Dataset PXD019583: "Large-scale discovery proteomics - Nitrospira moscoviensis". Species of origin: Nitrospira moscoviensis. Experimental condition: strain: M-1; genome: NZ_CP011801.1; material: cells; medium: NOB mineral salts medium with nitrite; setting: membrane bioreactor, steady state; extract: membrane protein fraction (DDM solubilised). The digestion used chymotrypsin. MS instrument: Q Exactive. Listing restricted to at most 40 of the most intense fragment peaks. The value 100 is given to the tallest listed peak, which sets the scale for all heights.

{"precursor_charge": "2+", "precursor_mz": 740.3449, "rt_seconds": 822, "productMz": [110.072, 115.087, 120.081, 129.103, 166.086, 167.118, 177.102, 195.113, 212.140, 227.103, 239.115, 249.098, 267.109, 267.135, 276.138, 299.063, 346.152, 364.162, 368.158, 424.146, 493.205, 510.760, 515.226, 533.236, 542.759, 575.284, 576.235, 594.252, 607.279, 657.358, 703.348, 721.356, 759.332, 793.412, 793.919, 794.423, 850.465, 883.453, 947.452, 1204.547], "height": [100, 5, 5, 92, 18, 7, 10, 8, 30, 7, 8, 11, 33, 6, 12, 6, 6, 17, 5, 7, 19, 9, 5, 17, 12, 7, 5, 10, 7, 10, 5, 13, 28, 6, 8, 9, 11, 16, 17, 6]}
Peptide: KM[+15.9949]TGSSLPEHETF - secure, 99%
Modifications: oxidation on M2 | Monoisotopic mass: 1478.6711 Da | Mass error: +2.8 ppm | Matched intensity: 69% | Backbone bonds with an ion: 6 of 12 | Precursor neutral mass: 1478.675 Da | Order not fixed by the main ion series: K1-M2, T3-L7, P8-E9
Interpreted peaks: 166.086 (y1); 267.135 (y2); 533.236 (y4); 759.332 (y6); 1204.547 (y11); 276.138 (b2); 721.356 (b7); 947.452 (b9); 542.759 (b10(2+)); 607.279 (b11(2+)); 515.226 (y4-18); 212.140 (b2-64); 657.358 (b7-64); 703.348 (b7-18); 883.453 (b9-64); 227.103 (int PE); 239.115 (int EH-28); 249.098 (int EH-18); 267.109 (int EH); 346.152 (int PEH-18); 364.162 (int PEH); 368.158 (int HET); 493.205 (int PEHE); 594.252 (int PEHET); 110.072 (imm(H)); 120.081 (imm(F))